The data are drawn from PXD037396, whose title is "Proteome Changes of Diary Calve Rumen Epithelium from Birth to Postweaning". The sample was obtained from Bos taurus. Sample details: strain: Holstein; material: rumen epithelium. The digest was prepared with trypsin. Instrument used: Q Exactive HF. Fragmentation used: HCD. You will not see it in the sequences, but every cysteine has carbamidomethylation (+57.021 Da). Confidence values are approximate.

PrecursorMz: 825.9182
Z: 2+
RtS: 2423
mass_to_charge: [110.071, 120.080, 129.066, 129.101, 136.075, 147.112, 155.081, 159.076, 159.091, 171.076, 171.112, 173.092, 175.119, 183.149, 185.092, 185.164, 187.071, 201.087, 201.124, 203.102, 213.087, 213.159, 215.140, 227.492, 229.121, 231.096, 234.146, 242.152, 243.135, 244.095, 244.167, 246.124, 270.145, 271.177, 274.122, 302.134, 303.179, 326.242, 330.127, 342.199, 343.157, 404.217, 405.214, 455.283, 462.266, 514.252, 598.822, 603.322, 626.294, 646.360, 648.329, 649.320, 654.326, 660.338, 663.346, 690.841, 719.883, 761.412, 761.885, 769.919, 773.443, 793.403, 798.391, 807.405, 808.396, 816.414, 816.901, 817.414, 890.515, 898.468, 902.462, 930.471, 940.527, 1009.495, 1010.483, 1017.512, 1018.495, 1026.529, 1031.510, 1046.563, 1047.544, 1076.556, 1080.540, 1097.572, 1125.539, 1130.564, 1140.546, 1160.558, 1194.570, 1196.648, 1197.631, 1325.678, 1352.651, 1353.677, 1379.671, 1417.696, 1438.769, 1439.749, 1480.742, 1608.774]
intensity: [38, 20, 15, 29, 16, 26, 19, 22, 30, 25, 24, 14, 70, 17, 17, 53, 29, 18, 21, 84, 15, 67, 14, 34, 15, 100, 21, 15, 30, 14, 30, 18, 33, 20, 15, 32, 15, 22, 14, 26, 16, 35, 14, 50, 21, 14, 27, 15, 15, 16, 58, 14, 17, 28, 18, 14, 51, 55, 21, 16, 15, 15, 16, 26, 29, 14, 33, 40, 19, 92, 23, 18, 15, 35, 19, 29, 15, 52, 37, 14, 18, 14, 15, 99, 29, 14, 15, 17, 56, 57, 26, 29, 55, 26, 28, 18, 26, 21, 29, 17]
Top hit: unassigned